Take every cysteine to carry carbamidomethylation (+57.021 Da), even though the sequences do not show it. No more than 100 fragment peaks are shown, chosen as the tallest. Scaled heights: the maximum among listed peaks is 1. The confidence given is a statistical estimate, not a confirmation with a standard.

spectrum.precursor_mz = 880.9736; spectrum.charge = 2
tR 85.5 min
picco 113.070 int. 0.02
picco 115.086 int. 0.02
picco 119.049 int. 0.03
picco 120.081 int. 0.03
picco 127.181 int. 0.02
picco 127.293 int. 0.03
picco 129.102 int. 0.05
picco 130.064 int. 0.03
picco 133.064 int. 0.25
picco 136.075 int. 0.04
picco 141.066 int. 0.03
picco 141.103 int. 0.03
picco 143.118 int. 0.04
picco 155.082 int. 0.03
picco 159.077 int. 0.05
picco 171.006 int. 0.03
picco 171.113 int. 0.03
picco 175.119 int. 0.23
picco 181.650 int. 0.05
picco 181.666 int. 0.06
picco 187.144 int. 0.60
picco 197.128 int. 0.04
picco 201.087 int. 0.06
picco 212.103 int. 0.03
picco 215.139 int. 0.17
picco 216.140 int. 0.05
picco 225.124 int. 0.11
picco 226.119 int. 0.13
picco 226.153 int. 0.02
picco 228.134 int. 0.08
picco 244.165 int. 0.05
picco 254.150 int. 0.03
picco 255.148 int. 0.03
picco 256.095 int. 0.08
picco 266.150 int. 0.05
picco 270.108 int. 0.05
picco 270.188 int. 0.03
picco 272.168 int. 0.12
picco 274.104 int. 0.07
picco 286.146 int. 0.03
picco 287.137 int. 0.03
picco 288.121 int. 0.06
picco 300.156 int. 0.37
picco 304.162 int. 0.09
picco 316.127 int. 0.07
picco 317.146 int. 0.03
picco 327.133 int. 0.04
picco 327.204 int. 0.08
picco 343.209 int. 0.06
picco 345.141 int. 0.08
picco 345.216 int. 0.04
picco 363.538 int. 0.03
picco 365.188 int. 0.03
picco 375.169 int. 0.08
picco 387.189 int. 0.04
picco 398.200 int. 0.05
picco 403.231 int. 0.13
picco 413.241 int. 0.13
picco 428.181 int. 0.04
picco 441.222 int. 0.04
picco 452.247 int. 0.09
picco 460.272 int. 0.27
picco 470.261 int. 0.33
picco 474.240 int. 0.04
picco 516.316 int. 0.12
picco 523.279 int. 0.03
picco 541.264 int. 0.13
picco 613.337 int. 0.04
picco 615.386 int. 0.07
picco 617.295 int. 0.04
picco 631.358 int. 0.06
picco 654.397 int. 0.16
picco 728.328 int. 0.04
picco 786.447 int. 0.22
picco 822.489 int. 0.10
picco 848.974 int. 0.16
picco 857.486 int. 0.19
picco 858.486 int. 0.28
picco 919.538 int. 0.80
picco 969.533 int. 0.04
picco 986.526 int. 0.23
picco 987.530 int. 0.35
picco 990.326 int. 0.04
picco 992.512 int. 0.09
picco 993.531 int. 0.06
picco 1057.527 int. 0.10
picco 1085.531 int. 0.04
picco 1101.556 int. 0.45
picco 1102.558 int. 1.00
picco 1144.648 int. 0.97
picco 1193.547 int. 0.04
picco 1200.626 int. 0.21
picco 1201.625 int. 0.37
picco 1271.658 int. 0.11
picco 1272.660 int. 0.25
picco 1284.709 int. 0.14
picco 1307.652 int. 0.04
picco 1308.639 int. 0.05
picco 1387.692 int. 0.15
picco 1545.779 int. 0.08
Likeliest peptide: [Acetyl]-TVGLGM[Oxidation]PQPPAPTLAPR (almost certain)
Modifications: acetylation on the N-terminus and oxidation on M6
Theoretical neutral mass: 1759.9291 Da
Precursor mass error: +2.0 ppm
Explained intensity: 38%
Protein: 4-hydroxy-3-methylbut-2-en-1-yl diphosphate synthase (flavodoxin) (ispG, P9WKG3)
Residues: 2-18
Species: Mycobacterium tuberculosis
Measured neutral mass: 1759.933 Da
Stretches of unproven order: T1-G3, P7-Q8, P10-A11, P12-L14
Annotated peaks: 175.119: y1, 215.139: a2, 216.140: a2 iso1, 225.124: b2-H2O, 228.134: internal GLG, 255.148: y2-NH3, 266.150: internal PPA, 272.168: y2, 300.156: b3, 327.204: internal VGLG, 343.209: y3, 375.169: internal GLGM[Oxidation], 403.231: y8-NH3++, 413.241: b4, 452.247: b5-H2O, 460.272: y9++, 470.261: b5, 617.295: b6, 654.397: y6, 822.489: y8, 848.974: prec-CH4SO++, 919.538: y9, 1144.648: y11, 1284.709: y13-CH4SO
Probable co-eluting peptide: TLGTDAVDEAGNVIVER [z=2] - 304.162: y2, 516.316: y4, 615.386: y5, 786.447: y7, 857.486: y8, 986.526: y9, 1101.556: y10, 1200.626: y11, 1271.658: y12

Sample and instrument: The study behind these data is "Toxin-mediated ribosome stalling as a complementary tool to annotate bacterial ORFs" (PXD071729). Sample species: Mycobacterium tuberculosis H37Rv. enzyme=trypsin. MS used: Orbitrap Eclipse.